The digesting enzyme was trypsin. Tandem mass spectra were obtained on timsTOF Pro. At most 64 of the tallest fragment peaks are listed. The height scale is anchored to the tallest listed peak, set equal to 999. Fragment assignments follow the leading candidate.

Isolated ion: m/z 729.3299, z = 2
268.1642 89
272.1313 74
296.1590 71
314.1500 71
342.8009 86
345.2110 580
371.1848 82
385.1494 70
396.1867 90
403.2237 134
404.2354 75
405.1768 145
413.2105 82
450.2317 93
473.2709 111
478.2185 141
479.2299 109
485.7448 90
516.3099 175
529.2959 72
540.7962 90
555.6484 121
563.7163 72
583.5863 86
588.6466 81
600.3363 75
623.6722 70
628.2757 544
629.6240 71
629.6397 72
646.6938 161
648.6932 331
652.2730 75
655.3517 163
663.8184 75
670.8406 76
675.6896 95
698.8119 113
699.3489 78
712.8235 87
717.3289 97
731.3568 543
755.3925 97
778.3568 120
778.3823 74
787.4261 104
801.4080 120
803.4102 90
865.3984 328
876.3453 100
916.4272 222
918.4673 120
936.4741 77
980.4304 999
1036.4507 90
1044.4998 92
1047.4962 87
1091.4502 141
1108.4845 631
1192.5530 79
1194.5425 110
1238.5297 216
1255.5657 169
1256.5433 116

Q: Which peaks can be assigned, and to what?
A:
403.2237,y3+
516.3099,y4+
778.3823,y6+
865.3984,y7+
980.4304,y8+
1108.4845,y9+
1255.5657,y10+
628.2757,y10++
478.2185,b4+
801.4080,y7-CH4SO+
916.4272,y8-CH4SO+
1091.4502,y9-NH3+
1238.5297,y10-NH3+
450.2317,a4+

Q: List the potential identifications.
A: TTFQDSDM(+15.99)LEVR [99%]

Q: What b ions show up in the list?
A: b4.

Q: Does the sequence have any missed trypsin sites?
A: No, none.